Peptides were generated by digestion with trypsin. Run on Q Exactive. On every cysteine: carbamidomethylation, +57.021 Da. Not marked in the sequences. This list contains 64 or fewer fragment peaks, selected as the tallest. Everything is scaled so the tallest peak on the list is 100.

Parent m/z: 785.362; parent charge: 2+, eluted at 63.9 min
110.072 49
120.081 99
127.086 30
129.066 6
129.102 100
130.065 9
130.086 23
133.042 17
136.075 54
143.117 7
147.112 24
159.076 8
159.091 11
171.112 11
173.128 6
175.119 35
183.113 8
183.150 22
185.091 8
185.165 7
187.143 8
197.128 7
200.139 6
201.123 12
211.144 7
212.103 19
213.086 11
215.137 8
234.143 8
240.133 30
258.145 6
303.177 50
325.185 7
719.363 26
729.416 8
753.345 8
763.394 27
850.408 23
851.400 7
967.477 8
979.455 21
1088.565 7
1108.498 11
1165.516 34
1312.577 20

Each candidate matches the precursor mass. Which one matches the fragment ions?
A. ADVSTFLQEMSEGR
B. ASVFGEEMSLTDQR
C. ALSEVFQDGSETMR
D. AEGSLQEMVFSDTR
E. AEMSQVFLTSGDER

B
Matching the b and y ions to the spectrum gives 1 for A, 10 for B, 1 for C, 1 for D and 1 for E.

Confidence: firm
What each peak is: {"y1": 175.119, "y2": 303.177, "y6": 719.363, "y7": 850.408, "y8": 979.455, "y9": 1108.498, "y10": 1165.516, "y11": 1312.577, "b2": 159.076, "b3": 258.145, "b3-H2O": 240.133, "Imm-F": 120.081}